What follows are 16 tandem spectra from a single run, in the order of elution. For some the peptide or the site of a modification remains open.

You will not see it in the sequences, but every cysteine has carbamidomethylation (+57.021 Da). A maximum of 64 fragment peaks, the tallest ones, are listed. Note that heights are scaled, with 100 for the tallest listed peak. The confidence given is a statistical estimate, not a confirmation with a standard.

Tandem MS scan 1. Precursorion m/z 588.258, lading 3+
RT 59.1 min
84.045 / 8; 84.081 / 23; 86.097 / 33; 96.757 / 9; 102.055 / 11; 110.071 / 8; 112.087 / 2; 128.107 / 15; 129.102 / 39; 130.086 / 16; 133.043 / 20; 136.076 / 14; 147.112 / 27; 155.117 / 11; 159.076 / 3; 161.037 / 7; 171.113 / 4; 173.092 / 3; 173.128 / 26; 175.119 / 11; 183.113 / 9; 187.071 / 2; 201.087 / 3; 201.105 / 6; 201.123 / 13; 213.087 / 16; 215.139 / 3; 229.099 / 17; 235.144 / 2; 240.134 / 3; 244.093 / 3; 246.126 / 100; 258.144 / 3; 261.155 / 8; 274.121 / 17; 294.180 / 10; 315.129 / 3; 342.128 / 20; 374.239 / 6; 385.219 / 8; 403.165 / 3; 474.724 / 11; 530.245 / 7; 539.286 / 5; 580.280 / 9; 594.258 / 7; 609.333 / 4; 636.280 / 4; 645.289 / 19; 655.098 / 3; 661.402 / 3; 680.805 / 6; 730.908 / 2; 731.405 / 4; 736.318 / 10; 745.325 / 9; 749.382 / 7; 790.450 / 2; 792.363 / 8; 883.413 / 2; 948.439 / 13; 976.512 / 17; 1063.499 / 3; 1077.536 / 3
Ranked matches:
- CIEAPDEPEKCSAEK (confidence 90%)
Labelled peaks:
  84.045 imm(E-H2O)
  84.081 imm(K-NH3)
  86.097 imm(L/I)
  102.055 imm(E)
  129.102 y1-H2O
  130.086 y1-NH3
  133.043 a1
  147.112 y1
  159.076 int. SA
  173.092 int. EA-CO
  201.087 int. EA
  213.087 int. PD
  246.126 a2
  258.144 y2-H2O
  274.121 b2
  342.128 int. PDE
  403.165 b3
  474.724 y8++
  530.245 y9-H2O++
  594.258 y5
  636.280 y11-H2O++
  645.289 y11++
  680.805 y12++
  736.318 y13-H2O++
  745.325 y13++
  948.439 y8

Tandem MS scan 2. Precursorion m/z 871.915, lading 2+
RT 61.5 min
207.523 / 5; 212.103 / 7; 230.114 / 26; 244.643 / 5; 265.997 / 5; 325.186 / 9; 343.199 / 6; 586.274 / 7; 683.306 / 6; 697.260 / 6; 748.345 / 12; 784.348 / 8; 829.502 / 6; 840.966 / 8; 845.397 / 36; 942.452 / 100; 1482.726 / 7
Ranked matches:
- AGTLQDNTPPPSSDNTK (confidence 90%)
Labelled peaks:
  212.103 b3-H2O
  230.114 b3
  325.186 b4-H2O
  343.199 b4
  586.274 b6
  683.306 b7-NH3
  748.345 y7
  784.348 b8-NH3
  845.397 y8
  942.452 y9

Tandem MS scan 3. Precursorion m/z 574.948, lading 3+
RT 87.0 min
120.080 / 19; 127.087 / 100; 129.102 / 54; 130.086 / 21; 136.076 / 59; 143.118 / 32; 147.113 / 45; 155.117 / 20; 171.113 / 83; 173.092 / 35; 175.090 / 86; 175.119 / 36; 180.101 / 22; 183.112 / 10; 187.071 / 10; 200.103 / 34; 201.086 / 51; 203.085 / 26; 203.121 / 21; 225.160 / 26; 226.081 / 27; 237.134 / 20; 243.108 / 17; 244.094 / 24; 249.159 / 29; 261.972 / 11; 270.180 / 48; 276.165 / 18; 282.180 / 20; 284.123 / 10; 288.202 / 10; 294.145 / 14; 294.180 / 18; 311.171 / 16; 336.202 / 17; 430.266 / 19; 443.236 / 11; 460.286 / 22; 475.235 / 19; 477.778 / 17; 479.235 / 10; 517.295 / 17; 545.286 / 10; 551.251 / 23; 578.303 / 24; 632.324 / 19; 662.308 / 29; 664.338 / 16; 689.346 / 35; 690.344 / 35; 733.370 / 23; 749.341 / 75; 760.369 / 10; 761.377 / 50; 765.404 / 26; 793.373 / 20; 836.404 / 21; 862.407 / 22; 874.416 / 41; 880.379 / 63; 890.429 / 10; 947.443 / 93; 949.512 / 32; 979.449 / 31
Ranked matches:
- NQVHVPDAETDSPSVK (confidence 90%)
Labelled peaks:
  129.102 y1-H2O
  130.086 y1-NH3
  147.113 y1
  226.081 b2-NH3
  243.108 b2
  430.266 y4
  479.235 b4
  517.295 y5
  578.303 b5
  632.324 y6
  733.370 y7
  862.407 y8

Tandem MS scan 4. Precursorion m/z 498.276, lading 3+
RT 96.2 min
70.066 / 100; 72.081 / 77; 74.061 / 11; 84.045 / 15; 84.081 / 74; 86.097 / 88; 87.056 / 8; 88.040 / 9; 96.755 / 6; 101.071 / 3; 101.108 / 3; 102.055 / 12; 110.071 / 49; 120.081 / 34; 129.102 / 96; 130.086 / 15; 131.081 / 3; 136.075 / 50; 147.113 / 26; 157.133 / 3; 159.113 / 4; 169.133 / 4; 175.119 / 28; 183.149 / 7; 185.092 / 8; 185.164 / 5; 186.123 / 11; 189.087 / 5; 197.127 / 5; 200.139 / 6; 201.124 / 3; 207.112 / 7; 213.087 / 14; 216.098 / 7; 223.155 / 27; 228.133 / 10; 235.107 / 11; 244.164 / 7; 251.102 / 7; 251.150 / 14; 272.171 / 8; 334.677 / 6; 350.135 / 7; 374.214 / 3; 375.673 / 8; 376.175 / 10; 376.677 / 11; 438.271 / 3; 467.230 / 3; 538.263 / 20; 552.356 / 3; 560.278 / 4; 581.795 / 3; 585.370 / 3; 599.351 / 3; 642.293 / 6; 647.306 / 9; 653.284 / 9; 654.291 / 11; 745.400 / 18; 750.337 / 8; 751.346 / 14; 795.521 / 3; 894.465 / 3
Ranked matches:
- SGKLNVPDHVDLAK (confidence 60%)
Labelled peaks:
  70.066 imm(P)
  72.081 imm(V)
  74.061 y1++
  84.081 imm(K-NH3)
  86.097 imm(L/I)
  87.056 imm(N)
  88.040 imm(D)
  101.108 imm(K)
  110.071 imm(H)
  129.102 y1-H2O
  130.086 y1-NH3
  147.113 y1
  200.139 y2-H2O
  201.124 y2-NH3
  581.795 b11++
  599.351 b6
  894.465 y8

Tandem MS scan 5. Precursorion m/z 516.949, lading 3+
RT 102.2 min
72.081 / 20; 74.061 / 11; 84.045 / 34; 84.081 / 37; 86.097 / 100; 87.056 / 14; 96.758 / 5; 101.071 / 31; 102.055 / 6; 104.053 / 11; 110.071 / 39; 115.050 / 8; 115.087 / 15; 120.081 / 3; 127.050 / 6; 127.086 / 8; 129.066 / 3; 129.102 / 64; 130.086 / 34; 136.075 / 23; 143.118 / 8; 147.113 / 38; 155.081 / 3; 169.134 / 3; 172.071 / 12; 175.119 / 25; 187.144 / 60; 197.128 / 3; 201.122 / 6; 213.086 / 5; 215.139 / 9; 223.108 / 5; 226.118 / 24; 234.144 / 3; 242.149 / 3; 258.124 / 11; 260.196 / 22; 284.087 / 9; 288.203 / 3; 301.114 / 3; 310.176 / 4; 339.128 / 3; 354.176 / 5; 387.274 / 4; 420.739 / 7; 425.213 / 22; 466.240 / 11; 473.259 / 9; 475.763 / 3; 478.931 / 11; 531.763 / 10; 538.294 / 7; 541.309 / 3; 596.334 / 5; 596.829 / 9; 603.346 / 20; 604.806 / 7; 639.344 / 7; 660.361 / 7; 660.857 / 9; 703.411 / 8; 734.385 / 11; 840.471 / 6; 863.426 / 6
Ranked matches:
- GGPQQIQHAQMIIK (confidence 99%)
Labelled peaks:
  74.061 y1++
  84.045 imm(Q-NH3)
  84.081 imm(K-NH3)
  86.097 imm(L/I)
  87.056 a2
  101.071 imm(Q)
  104.053 imm(M)
  110.071 imm(H)
  115.050 b2
  127.086 int. GP-CO
  129.102 y1-H2O
  130.086 y1-NH3
  147.113 y1
  155.081 int. GP
  187.144 y3++
  226.118 int. PQ
  242.149 int. QI
  260.196 y2
  354.176 int. PQQ
  420.739 y7++
  478.931 y12+++
  541.309 y9++
  596.829 y10-NH3++
  660.857 y11-NH3++
  703.411 y6
  840.471 y7
Likely also present: GNEMSEVLR/2 at m/z 517.75, with b2 172.071, y1 175.119, y2 288.203, b3 301.114, y5 603.346, y6 734.385, y7 863.426

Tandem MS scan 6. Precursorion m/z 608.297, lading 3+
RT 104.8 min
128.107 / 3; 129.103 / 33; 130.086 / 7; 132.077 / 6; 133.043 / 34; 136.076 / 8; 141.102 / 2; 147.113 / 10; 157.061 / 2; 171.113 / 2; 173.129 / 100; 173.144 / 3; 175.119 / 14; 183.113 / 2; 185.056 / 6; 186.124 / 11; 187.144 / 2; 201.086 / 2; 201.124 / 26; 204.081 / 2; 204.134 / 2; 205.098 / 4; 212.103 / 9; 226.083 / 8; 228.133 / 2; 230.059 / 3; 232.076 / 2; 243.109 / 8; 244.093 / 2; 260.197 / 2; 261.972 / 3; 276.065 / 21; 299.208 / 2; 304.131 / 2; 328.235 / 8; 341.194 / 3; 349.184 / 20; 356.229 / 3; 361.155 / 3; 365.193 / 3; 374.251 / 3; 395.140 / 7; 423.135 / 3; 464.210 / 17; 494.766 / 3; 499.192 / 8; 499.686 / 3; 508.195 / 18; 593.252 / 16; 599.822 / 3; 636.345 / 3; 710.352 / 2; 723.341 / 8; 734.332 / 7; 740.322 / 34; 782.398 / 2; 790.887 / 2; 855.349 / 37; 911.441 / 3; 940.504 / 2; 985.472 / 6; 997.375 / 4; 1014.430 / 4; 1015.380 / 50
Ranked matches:
- GKGIPNIEDEENWHGK (confidence 90%)
Labelled peaks:
  129.103 y1-H2O
  130.086 y1-NH3
  147.113 y1
  186.124 b2
  204.134 y2
  328.235 a4
  341.194 y3
  356.229 b4
  734.332 y12++
  1014.430 y8
Likely also present: SLCDFEDSSR/2 at m/z 608.25, with y1 175.119, b2 201.124, y3 349.184, b3 361.155, y4 464.210, y5 593.252, y6 740.322, y7 855.349, y8 1015.380

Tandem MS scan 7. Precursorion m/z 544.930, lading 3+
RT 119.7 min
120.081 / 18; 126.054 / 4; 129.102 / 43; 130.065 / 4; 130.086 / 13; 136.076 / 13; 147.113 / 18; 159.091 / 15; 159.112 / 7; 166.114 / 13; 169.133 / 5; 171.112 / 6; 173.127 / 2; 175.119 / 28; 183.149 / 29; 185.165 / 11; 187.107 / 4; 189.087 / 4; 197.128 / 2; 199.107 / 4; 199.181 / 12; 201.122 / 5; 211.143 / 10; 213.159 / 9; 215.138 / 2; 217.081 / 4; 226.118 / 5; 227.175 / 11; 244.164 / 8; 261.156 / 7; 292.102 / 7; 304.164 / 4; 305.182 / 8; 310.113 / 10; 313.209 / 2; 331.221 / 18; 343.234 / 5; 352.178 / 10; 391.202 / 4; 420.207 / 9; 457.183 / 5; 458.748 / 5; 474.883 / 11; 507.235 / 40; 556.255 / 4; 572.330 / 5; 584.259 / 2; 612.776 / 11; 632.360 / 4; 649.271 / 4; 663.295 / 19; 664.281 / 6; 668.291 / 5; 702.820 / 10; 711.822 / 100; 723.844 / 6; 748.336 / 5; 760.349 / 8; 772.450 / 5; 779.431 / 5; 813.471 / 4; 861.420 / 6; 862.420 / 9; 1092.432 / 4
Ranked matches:
- LPPTGYWDEQDRR (confidence 99%)
Labelled peaks:
  136.076 imm(Y)
  159.091 imm(W)
  166.114 y2++
  171.112 int. PT-CO
  175.119 y1
  183.149 a2
  199.107 int. PT
  211.143 b2
  313.209 y2-H2O
  331.221 y2
  352.178 y5++
  474.883 y11+++
  507.235 y12+++
  584.259 y8++
  612.776 y9++
  663.295 y10++
  702.820 y11-H2O++
  711.822 y11++
  760.349 y12++

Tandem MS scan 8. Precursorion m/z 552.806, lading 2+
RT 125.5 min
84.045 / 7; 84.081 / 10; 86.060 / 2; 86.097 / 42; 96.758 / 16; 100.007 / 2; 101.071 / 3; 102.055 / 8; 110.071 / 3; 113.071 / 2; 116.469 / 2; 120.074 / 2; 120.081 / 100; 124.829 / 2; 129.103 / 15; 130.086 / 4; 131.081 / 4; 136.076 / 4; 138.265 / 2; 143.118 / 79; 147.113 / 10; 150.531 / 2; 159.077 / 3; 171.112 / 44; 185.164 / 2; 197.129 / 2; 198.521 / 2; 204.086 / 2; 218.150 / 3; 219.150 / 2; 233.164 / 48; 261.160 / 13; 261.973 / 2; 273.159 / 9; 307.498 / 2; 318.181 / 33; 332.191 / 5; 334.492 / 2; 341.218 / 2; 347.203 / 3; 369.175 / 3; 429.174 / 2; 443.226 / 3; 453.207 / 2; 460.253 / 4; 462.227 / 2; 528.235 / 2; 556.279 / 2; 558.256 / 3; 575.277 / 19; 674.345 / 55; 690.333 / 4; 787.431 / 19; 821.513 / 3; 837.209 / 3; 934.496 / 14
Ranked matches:
- AVFIVDQNAK (confidence 99%)
Labelled peaks:
  84.045 imm(Q-NH3)
  84.081 imm(K-NH3)
  86.097 imm(L/I)
  101.071 imm(Q)
  120.081 imm(F)
  129.103 y1-H2O
  130.086 y1-NH3
  143.118 a2
  147.113 y1
  171.112 b2
  218.150 y2
  233.164 int. FI-CO
  261.160 int. FI
  318.181 b3
  332.191 y3
  429.174 int. DQNA
  443.226 y4-NH3
  460.253 y4
  558.256 y5-NH3
  575.277 y5
  674.345 y6
  787.431 y7
  934.496 y8

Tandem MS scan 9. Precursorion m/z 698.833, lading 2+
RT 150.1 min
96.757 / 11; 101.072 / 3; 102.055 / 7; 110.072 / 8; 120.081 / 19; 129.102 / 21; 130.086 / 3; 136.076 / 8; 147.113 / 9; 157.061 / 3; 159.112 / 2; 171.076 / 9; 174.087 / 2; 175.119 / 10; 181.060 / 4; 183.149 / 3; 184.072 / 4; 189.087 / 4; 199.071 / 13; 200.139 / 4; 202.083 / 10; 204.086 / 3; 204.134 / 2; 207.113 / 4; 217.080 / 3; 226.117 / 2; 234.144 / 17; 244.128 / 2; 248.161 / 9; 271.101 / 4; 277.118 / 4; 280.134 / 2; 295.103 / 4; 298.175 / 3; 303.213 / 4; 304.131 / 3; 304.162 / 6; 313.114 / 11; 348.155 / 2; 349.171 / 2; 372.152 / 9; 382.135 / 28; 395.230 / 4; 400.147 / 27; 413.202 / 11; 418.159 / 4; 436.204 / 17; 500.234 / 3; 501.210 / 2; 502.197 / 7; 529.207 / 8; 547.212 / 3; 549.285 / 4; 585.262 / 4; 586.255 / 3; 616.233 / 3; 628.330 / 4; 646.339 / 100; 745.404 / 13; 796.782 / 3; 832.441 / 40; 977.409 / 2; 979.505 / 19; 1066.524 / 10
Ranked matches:
- ESNSFSVPLSDSK (confidence 99%)
Labelled peaks:
  102.055 a1
  120.081 imm(F)
  129.102 y1-H2O
  130.086 y1-NH3
  147.113 y1
  174.087 int. SN-CO
  184.072 int. SN-H2O
  189.087 a2
  199.071 b2-H2O
  202.083 int. SN
  217.080 b2
  234.144 y2
  298.175 int. PLS
  313.114 b3-H2O
  349.171 y3
  400.147 b4-H2O
  413.202 int. PLSD
  418.159 b4
  436.204 y4
  500.234 int. PLSDS
  547.212 b5-H2O
  549.285 y5
  628.330 y6-H2O
  646.339 y6
  745.404 y7
  832.441 y8
  979.505 y9
  1066.524 y10

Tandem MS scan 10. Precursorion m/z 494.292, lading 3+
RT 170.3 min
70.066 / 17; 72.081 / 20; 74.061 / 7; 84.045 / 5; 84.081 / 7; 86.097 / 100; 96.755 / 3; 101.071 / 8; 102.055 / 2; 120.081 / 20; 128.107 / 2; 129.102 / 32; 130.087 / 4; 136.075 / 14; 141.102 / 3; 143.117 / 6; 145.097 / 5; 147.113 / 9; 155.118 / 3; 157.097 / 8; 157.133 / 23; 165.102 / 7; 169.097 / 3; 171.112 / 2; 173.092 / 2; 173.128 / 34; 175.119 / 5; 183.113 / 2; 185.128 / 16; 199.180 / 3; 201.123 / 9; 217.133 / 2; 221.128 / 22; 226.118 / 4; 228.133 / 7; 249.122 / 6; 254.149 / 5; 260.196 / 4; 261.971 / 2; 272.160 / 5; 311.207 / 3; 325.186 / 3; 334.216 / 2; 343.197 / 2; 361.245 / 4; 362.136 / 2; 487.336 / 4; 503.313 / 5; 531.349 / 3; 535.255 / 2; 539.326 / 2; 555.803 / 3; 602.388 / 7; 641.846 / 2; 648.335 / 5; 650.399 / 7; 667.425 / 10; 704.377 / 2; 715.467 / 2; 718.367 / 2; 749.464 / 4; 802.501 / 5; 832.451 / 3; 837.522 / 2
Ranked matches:
- TFINPAGLPGRPLK (confidence 90%)
Labelled peaks:
  70.066 imm(P)
  74.061 y1++
  84.081 imm(K-NH3)
  86.097 imm(L/I)
  120.081 imm(F)
  129.102 y1-H2O
  130.087 y1-NH3
  141.102 int. PA-CO
  143.117 int. GL-CO
  147.113 y1
  169.097 int. PA
  171.112 int. GL
  221.128 a2
  226.118 int. PAG
  228.133 int. IN
  249.122 b2
  260.196 y2
  325.186 int. INP
  334.216 y6++
  503.313 y10++
  650.399 y6-NH3
  667.425 y6
  837.522 y8
Likely also present: LASLAAVTLK/2 at m/z 493.82, with b2 185.128, b3 272.160, y3 361.245, y5 531.349, y6 602.388, y7 715.467, y8 802.501

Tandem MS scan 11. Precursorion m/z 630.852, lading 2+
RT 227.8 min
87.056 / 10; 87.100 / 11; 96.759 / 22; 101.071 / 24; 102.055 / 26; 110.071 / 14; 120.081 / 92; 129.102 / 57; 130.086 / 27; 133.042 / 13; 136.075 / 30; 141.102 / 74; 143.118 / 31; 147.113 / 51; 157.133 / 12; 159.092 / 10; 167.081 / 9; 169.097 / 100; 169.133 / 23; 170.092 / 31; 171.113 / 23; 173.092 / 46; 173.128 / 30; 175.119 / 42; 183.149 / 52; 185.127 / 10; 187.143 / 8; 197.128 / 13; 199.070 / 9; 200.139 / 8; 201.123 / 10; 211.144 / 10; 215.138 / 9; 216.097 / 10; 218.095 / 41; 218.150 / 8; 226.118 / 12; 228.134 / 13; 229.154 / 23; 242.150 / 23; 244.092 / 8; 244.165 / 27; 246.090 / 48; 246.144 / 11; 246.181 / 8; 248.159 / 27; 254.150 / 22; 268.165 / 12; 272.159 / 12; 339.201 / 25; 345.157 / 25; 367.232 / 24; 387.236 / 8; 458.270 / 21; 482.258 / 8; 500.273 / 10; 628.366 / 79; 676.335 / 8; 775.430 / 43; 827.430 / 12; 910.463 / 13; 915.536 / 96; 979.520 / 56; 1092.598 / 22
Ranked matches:
- APIGFFPPSVTK (confidence 99%)
Labelled peaks:
  120.081 imm(F)
  129.102 y1-H2O
  130.086 y1-NH3
  141.102 a2
  147.113 y1
  169.097 b2
  248.159 y2
  268.165 int. PIG
  339.201 b4
  482.258 int. PPSVT
  628.366 y6
  775.430 y7
  827.430 b8
  979.520 y9
  1092.598 y10

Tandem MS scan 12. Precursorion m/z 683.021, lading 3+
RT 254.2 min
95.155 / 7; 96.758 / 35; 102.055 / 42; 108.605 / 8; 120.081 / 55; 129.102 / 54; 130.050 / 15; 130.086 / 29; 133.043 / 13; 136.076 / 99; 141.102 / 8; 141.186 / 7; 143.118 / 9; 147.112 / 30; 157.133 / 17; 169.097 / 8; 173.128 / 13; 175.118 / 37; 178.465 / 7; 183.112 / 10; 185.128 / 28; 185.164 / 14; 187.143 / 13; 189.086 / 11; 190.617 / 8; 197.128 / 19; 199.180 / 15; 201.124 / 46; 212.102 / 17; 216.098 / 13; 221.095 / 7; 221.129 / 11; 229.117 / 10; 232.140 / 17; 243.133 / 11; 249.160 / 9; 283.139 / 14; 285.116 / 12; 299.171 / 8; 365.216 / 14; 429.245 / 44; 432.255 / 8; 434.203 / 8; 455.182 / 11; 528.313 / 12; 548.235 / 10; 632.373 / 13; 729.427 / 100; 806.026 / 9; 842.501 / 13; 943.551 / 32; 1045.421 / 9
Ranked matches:
- STNSTPAPNAYTLPSLLGSR (confidence 90%)
Labelled peaks:
  136.076 imm(Y)
  175.118 y1
  189.086 b2
  283.139 int. APN
  285.116 b3-H2O
  365.216 y7++
  432.255 y4
  528.313 y5-NH3
  632.373 y6
  729.427 y7
  842.501 y8
  943.551 y9

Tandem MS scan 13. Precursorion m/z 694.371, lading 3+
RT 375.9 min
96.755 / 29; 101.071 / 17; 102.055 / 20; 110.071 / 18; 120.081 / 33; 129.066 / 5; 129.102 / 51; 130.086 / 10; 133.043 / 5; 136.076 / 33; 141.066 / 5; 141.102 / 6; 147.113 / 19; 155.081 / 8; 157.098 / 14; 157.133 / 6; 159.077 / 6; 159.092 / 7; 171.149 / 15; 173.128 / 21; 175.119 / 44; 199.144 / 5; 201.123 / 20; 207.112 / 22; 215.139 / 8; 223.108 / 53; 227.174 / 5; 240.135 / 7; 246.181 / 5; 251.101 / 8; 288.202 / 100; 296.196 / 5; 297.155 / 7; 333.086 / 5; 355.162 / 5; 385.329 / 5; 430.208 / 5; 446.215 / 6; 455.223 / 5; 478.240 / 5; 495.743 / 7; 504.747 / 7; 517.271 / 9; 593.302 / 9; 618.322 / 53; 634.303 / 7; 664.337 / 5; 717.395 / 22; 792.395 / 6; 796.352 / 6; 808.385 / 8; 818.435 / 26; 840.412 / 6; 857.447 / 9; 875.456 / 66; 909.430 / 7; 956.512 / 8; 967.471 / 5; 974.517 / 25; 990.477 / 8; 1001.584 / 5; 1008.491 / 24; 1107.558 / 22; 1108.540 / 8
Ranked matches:
- SYDSNKITVVVGTVTNDIR (confidence 90%)
Labelled peaks:
  129.102 int. VG-CO
  136.076 imm(Y)
  141.066 int. GT-H2O
  157.098 int. VG
  159.077 int. GT
  171.149 int. VV-CO
  173.128 int. TV-CO
  175.119 y1
  199.144 int. VV
  201.123 int. TV
  215.139 int. IT
  223.108 a2
  251.101 b2
  288.202 y2
  446.215 b8-H2O++
  455.223 b8++
  495.743 b9-H2O++
  504.747 b9++
  517.271 y4
  618.322 y5
  717.395 y6
  808.385 b7
  818.435 y7
  857.447 y8-H2O
  875.456 y8
  909.430 b8
  956.512 y9-H2O
  974.517 y9
  990.477 b9-H2O
  1008.491 b9
  1107.558 b10

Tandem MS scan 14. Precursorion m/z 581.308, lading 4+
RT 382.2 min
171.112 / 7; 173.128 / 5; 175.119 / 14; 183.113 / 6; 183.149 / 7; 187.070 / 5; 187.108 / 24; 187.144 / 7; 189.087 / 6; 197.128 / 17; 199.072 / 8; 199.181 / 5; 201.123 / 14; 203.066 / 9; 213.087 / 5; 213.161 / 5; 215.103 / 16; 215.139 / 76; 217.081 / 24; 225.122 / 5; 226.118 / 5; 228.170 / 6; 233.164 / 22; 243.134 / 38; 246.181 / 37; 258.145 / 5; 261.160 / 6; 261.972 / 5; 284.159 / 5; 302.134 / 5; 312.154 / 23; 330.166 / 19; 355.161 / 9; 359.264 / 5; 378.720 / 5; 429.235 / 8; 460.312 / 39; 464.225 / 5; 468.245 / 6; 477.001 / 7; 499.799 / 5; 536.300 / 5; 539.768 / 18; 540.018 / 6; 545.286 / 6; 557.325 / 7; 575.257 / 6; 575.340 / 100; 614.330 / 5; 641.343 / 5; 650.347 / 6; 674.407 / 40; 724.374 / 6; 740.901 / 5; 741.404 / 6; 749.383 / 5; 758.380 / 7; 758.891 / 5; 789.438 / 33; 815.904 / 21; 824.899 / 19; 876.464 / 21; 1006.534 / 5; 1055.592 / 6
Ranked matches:
- EILKDKFGIDASESDVDTIVK (confidence 90%)
Labelled peaks:
  171.112 int. GI
  187.070 int. DA
  187.108 int. DV-CO
  189.087 int. SE-CO
  199.072 int. SE-H2O
  203.066 int. SD
  213.161 int. IV
  215.103 int. DV
  215.139 a2
  217.081 int. SE
  225.122 b2-H2O
  228.170 y2-H2O
  243.134 b2
  246.181 y2
  302.134 int. SDV
  312.154 int. DTI-H2O
  330.166 int. DTI
  359.264 y3
  429.235 b7-NH3++
  460.312 y4
  557.325 y5-H2O
  575.340 y5
  650.347 b12-H2O++
  674.407 y6
  758.380 b14-H2O++
  789.438 y7
  815.904 b15-H2O++
  824.899 b15++
  876.464 y8

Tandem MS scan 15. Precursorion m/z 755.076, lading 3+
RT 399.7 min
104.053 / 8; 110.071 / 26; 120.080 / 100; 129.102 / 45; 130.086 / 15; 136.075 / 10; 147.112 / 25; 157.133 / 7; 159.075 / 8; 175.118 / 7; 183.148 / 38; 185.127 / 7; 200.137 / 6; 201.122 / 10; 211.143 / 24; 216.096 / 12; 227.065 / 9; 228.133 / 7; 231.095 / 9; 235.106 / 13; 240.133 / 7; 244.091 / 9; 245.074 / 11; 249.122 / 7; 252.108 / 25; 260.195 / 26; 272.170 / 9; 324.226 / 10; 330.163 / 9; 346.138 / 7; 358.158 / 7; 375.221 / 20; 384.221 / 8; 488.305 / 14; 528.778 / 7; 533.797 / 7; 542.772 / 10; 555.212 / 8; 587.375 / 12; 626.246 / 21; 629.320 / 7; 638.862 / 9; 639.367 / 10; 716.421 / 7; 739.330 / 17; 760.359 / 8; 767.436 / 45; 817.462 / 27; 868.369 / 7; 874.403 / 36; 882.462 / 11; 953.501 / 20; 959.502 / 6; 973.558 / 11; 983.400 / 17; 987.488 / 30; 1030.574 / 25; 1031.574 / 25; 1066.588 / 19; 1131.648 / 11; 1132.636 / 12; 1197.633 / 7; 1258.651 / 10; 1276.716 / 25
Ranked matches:
- KEGGLGSMNIPILADPTHTLAK (confidence 90%)
Labelled peaks:
  104.053 imm(M)
  110.071 imm(H)
  129.102 y1-H2O
  130.086 y1-NH3
  147.112 y1
  200.137 y2-H2O
  201.122 y2-NH3
  228.133 int. GGL
  240.133 b2-H2O
  244.091 int. EGG
  324.226 int. IPI
  384.221 y7++
  533.797 y10++
  542.772 b11++
  629.320 b7
  638.862 y12++
  639.367 y12++ 13C
  760.359 b8
  767.436 y7
  874.403 b9
  882.462 y8
  953.501 y9
  987.488 b10
  1066.588 y10
  1276.716 y12
Likely also present: GGHSSEALEDFTGGVTEVIDLK/3 at m/z 754.37, with b3 252.108, y2 260.195, y3 375.221, y4 488.305, b6 555.212, y5 587.375, b7 626.246, b8 739.330, y7 817.462, b9 868.369, b10 983.400, y10 1030.574

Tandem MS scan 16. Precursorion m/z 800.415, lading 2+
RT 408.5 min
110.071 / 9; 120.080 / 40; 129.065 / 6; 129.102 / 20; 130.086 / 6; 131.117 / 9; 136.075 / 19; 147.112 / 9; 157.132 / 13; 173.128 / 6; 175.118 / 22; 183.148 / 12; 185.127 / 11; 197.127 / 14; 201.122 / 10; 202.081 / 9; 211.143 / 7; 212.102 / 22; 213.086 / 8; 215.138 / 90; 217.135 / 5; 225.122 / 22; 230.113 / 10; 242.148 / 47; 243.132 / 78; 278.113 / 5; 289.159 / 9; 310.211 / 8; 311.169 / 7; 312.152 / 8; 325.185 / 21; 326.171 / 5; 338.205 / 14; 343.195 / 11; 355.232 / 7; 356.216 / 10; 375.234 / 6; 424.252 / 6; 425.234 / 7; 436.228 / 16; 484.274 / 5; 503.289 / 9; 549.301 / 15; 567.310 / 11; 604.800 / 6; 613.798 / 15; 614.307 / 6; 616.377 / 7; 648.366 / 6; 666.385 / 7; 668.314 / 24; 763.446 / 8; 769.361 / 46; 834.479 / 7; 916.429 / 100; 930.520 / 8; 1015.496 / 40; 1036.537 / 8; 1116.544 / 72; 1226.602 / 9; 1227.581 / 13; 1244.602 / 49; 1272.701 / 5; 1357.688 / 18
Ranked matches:
- EIIQTVFTTMFNR (confidence 99%)
Labelled peaks:
  120.080 imm(F)
  173.128 int. TV-CO
  175.118 y1
  201.122 int. TV
  212.102 int. QT-H2O
  215.138 a2
  225.122 b2-H2O
  230.113 int. QT
  242.148 int. IQ
  243.132 b2
  289.159 y2
  325.185 int. IQT-H2O
  338.205 b3-H2O
  343.195 int. IQT
  355.232 int. IIQ
  356.216 b3
  436.228 y3
  484.274 b4
  567.310 b5-H2O
  613.798 y10-H2O++
  666.385 b6-H2O
  668.314 y5
  769.361 y6
  916.429 y7
  1015.496 y8
  1116.544 y9
  1226.602 y10-H2O
  1227.581 y10-NH3
  1244.602 y10
  1357.688 y11

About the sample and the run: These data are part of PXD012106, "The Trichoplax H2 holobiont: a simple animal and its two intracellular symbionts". The sample comes from Trichoplax sp. H2. Sample conditions: material: whole animals. Digested with trypsin. Instrument: Q Exactive; fragmentation: HCD.